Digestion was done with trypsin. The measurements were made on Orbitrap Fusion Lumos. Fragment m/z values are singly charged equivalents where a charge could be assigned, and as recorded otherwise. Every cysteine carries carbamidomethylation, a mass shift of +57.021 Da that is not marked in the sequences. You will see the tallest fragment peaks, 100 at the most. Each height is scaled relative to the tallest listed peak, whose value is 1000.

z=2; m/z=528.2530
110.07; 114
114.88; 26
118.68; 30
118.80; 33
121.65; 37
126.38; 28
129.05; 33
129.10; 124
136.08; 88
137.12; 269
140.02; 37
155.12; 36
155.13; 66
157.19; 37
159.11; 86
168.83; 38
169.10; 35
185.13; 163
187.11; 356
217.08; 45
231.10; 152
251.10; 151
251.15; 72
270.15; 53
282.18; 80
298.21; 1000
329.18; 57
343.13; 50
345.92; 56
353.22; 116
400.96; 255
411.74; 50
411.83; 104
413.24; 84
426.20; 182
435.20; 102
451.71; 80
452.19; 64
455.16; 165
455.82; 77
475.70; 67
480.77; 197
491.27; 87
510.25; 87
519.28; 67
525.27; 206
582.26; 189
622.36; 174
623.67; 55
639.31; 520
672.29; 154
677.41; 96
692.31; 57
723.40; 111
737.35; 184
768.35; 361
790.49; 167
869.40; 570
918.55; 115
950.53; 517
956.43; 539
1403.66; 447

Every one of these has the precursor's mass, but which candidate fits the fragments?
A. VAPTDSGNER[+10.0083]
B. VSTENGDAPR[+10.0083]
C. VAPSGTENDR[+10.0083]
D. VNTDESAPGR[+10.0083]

VSTENGDAPR[+10.0083] (B). Matched ions (b and y): 2 for A, 10 for B, 2 for C and 2 for D.

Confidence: near certain
Peaks accounted for: 869.40: y8, 956.43: y9, 639.31: y6, 768.35: y7, 187.11: b2, 525.27: y5, 426.20: y8-H2O²⁺, 185.13: y1, 353.22: y3, 435.20: y8²⁺, 159.11: a2, 282.18: y2, 270.15: b3-H2O, 169.10: b2-H2O